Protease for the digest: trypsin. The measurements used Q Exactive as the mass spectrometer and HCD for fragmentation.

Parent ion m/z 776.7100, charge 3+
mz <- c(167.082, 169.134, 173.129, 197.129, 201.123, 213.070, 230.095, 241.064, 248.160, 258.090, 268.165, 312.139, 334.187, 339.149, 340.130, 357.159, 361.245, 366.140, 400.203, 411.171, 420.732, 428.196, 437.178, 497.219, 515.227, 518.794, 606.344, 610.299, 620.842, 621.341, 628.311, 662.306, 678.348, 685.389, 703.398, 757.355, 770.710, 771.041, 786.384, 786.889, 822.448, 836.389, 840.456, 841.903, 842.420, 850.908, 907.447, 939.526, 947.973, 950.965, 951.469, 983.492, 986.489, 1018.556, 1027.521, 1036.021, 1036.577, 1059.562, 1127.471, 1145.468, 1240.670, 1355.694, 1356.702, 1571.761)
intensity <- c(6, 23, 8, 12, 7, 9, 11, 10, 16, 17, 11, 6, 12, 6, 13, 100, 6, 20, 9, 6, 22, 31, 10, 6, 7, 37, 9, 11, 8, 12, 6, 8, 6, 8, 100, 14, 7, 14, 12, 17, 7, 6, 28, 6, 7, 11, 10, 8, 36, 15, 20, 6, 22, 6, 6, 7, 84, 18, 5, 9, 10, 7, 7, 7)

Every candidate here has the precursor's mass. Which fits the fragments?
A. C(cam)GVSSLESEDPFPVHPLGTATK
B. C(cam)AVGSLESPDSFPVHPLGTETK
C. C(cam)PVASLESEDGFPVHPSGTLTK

Option C. How many b and y ions does each candidate match? 1 for A, 1 for B and 27 for C.

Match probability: 99%
Peak labels:
| m/z | ion |
|---|---|
| 169.134 | internal-PV-CO |
| 173.129 | internal-SL-CO |
| 197.129 | internal-PV |
| 201.123 | internal-SL |
| 230.095 | a2+ |
| 248.160 | y2+ |
| 258.090 | b2+ |
| 268.165 | internal-PVA |
| 334.187 | internal-PVH |
| 339.149 | b3-H2O+ |
| 357.159 | b3+ |
| 361.245 | y3+ |
| 400.203 | a4+ |
| 420.732 | y8++ |
| 428.196 | b4+ |
| 497.219 | b5-H2O+ |
| 515.227 | b5+ |
| 518.794 | y10++ |
| 606.344 | y6+ |
| 610.299 | b6-H2O+ |
| 620.842 | y12++ |
| 621.341 | y12++ iso1 |
| 628.311 | b6+ |
| 678.348 | y13++ |
| 685.389 | y7-H2O+ |
| 703.398 | y7+ |
| 757.355 | b7+ |
| 770.710 | parent-H2O+++ |
| 771.041 | parent-NH3+++ |
| 786.384 | y15++ |
| 786.889 | y15++ iso1 |
| 822.448 | y8-H2O+ |
| 840.456 | y8+ |
| 841.903 | y16-H2O++ |
| 850.908 | y16++ |
| 907.447 | y17++ |
| 939.526 | y9+ |
| 950.965 | y18++ |
| 951.469 | y18++ iso1 |
| 986.489 | y19++ |
| 1036.021 | y20++ |
| 1036.577 | y10+ |
| 1127.471 | b11-H2O+ |
| 1145.468 | b11+ |
| 1240.670 | y12+ |
| 1355.694 | y13+ |
| 1356.702 | y13+ iso1 |
| 1571.761 | y15+ |